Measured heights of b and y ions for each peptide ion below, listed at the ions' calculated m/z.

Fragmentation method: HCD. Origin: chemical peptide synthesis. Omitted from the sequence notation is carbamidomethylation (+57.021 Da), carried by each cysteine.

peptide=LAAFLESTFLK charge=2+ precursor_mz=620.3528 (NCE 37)
147.113 12 y(1)+
185.128 100 b(2)+
256.166 34 b(3)+
260.197 16 y(2)+
403.234 5 b(4)+
407.265 17 y(3)+
492.774 1 y(8)++
508.313 11 y(4)+
516.318 1 b(5)+
595.345 23 y(5)+
645.361 1 b(6)+
724.388 25 y(6)+
837.472 26 y(7)+
984.540 12 y(8)+
1055.577 13 y(9)+
1126.614 5 y(10)+

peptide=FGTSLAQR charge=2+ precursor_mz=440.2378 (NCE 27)
175.119 12 y(1)+
205.097 47 b(2)+
244.153 3 y(4)++
287.669 4 y(5)++
303.178 13 y(2)+
306.145 14 b(3)+
338.193 9 y(6)++
374.215 66 y(3)+
393.177 2 b(4)+
487.299 55 y(4)+
506.261 1 b(5)+
574.331 89 y(5)+
675.378 66 y(6)+
732.400 100 y(7)+

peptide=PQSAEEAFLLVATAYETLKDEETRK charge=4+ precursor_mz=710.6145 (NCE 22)
226.119 7 b(2)+
313.151 1 b(3)+
331.677 2 y(5)++
404.262 1 y(3)+
513.230 2 b(5)+
528.602 1 y(13)+++
552.281 1 y(14)+++
560.304 1 y(9)++
585.304 14 y(15)+++
622.998 23 y(16)+++
624.825 4 y(10)++
642.273 4 b(6)+
660.693 16 y(17)+++
706.357 82 y(11)++
713.310 21 b(7)+
733.395 2 y(19)+++
741.875 27 y(12)++
792.399 66 y(13)++
819.423 3 y(21)+++
827.918 100 y(14)++
860.378 34 b(8)+
872.113 6 y(23)+++
877.452 91 y(15)++
933.994 50 y(16)++
973.463 31 b(9)+
990.536 11 y(17)++
1064.070 2 y(18)++
1086.547 12 b(10)+

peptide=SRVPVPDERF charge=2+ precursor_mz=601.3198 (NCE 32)
166.086 6 y(1)+
244.140 12 b(2)+
322.187 9 y(2)+
343.209 7 b(3)+
430.219 2 y(7)++
440.262 2 b(4)+
451.230 91 y(3)+
518.780 8 b(9)++
539.330 15 b(5)+
557.804 2 y(9)++
663.310 11 y(5)+
751.410 100 b(7)+
762.378 2 y(6)+
859.431 25 y(7)+
880.452 8 b(8)+
958.499 10 y(8)+